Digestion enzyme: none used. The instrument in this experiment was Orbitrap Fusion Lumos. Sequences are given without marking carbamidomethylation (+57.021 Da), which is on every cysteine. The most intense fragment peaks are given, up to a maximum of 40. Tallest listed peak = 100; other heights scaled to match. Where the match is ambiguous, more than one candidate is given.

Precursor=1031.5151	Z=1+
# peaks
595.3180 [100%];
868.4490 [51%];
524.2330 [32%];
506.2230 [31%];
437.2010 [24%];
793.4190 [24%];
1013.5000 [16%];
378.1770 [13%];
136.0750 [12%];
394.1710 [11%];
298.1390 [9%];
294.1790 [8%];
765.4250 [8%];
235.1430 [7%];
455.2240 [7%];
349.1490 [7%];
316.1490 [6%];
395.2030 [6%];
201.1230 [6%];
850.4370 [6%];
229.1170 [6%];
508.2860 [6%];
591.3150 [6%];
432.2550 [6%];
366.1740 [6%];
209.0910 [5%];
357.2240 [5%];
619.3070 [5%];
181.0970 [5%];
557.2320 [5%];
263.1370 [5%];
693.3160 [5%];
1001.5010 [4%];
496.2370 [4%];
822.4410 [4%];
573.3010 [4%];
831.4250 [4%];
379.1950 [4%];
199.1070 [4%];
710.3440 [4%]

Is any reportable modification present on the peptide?
Yes. Modification(s): cyclisation to pyroglutamate on the N-terminus.

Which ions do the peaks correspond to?
395.2030 [y3], 508.2860 [y4], 595.3180 [y5], 710.3440 [y6], 209.0910 [b2], 437.2010 [b4], 524.2330 [b5], 793.4190 [b7], 850.4370 [b8], 693.3160 [y6-NH3], 506.2230 [b5-H2O], 619.3070 [b6-H2O], 181.0970 [a2], 294.1790 [a3], 496.2370 [a5], 765.4250 [a7], 822.4410 [a8], 1013.5000 [parent-H2O], 201.1230 [int. SI], 229.1170 [int. ID], 298.1390 [int. IDS-H2O], 316.1490 [int. IDS], 357.2240 [int. SIR], 136.0750 [immonium Y]

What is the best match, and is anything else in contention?
- (pyro)-QPIDSIRGY (confidence 99%)

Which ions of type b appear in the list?
b2, b4, b5, b7 and b8.

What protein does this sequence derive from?
Anoctamin-10 (ANO10, Q9NW15, Homo sapiens), residues 195 to 203.

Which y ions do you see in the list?
y3, y4, y5 and y6.